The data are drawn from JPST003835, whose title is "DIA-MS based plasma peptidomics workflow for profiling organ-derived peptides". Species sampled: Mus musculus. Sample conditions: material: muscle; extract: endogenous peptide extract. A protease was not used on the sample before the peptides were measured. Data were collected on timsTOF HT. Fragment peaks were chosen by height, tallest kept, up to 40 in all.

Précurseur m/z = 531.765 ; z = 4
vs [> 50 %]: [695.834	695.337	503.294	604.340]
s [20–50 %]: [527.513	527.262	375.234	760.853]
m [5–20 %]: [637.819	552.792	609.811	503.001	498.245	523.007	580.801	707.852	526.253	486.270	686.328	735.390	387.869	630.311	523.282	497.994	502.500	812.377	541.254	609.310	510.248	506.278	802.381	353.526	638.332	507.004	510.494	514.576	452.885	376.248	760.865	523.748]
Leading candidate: QSQRRVYGQGGGDMTQTRV
Posterior probability: 0.90
Modifications: none
Formula: C85H142N32O30S
Calculated mass: 2123.0290 Da
Backbone bonds with an ion: 7 of 18
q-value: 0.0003
Measured neutral mass: 2123.031 Da
Marked peaks: 375.234 (y3), 486.270 (y4-NH3), 503.294 (y4), 527.262 (p-H2O(4+)), 527.513 (p-NH3(4+)), 541.254 (b15(3+)), 580.801 (b10(2+)), 604.340 (y5), 609.310 (b11(2+)), 637.819 (b12(2+)), 686.328 (b13-H2O(2+)), 695.337 (b13(2+)), 695.834 (b13(2+)+i), 760.853 (b14(2+))